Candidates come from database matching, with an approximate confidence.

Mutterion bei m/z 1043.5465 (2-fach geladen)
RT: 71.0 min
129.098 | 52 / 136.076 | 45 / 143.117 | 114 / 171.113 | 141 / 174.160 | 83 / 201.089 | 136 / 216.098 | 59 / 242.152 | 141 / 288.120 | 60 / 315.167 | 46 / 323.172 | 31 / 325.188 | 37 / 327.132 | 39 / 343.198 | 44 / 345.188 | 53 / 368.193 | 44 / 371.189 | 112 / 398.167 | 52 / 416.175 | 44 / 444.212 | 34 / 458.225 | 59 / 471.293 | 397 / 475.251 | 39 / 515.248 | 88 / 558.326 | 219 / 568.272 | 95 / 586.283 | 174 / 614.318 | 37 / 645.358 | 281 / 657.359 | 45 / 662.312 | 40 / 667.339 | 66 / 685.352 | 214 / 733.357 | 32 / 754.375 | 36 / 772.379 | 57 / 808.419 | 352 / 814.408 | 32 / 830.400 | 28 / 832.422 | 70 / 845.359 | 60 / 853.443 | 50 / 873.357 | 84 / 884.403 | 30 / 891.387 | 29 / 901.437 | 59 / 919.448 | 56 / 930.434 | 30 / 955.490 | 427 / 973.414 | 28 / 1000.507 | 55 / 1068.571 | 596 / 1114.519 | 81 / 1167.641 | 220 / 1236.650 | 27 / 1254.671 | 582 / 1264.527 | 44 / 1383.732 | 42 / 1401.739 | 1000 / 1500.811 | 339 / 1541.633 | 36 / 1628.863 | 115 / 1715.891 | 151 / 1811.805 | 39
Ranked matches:
#1 AVAESQVFSVLFYSSPNLK (confident)
Elemental formula: C97H148N22O29
Calculated mass: 2085.0783 Da
Precursor error: +0.1 ppm
Cleavages seen: 14 of 18
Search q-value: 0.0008
Observed mass: 2085.078 Da
Order not shown by the fragments: A1-V2, P16-K19
Fragment ions: 136.076 Imm-Y, 143.117 a2, 171.113 b2, 201.089 internal AE, 216.098 internal SQ, 242.152 b3, 288.120 internal AES, 315.167 internal SQV, 325.188 internal PNL, 343.198 a4, 371.189 b4, 416.175 internal AESQ, 458.225 b5, 471.293 y4, 558.326 y5, 568.272 b6-H2O, 586.283 b6, 645.358 y6, 657.359 a7, 667.339 b7-H2O, 685.352 b7, 808.419 y7, 814.408 b8-H2O, 832.422 b8, 901.437 b9-H2O, 919.448 b9, 955.490 y8, 1000.507 b10-H2O, 1068.571 y9, 1167.641 y10, 1254.671 y11, 1383.732 y12-H2O, 1401.739 y12, 1500.811 y13, 1628.863 y14, 1715.891 y15

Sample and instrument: Cleavage enzyme: trypsin.